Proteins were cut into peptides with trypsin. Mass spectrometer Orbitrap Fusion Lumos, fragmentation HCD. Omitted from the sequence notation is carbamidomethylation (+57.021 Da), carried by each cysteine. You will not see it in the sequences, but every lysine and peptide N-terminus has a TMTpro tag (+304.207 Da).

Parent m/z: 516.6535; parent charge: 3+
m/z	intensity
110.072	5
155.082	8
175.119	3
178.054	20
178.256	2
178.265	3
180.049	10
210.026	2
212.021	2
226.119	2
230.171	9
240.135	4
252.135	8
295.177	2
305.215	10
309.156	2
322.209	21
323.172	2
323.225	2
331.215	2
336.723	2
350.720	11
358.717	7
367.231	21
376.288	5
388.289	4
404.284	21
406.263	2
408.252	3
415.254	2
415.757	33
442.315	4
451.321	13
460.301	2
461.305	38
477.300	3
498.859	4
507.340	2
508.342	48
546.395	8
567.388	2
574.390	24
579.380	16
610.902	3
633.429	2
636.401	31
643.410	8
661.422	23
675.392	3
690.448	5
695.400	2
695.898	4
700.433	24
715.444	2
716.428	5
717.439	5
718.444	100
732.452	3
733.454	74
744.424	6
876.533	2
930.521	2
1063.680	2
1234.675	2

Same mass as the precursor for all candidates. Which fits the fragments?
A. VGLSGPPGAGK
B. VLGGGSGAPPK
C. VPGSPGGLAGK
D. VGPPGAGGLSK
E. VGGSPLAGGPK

It's A: VGLSGPPGAGK. Number of matched b and y ions: 12 for A, 3 for B, 4 for C, 3 for D and 5 for E.

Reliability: high, 99%
Assigned peaks:
y1 451.321
y2 508.342
y3 579.380
y4 636.401
y5 733.454
y5 2+ 367.231
y6 2+ 415.757
b1 404.284
b2 461.305
b3 574.390
b4 661.422
b5 718.444
y5-NH3 716.428
y5-NH3 2+ 358.717
b4-H2O 643.410
b5-H2O 700.433
a1 376.288
a3 546.395
a4 633.429
a5 690.448
internal-GP 155.082
internal-PGA 226.119
internal-GPP 252.135
internal-GPPG 309.156
internal-PPGA 323.172
tag ion 305.215